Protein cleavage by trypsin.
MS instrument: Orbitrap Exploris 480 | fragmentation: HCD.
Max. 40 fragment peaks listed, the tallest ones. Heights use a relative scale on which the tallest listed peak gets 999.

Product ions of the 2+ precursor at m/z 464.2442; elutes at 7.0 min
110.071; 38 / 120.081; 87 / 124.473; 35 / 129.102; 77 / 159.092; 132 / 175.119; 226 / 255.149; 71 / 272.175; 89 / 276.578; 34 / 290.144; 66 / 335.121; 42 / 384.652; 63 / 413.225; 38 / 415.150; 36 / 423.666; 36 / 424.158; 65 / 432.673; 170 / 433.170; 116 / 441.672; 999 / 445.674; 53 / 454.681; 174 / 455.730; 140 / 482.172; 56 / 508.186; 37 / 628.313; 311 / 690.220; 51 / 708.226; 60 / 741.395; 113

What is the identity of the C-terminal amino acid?
Arginine (R).

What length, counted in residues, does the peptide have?
7 residues.

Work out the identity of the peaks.
y5 (628.313) | y1 (175.119) | prec-NH3++ (455.730) | immonium W (159.092) | y6 (741.395) | a2 (272.175) | y3 (413.225) | immonium H (110.071)

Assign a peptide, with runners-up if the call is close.
WLSQHTR (prob. 0.98)

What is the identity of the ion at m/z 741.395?
The m/z 741.395 peak is y6, meaning the last 6 residues (LSQHTR), charge 1+.

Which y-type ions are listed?
y1, y3, y5 and y6.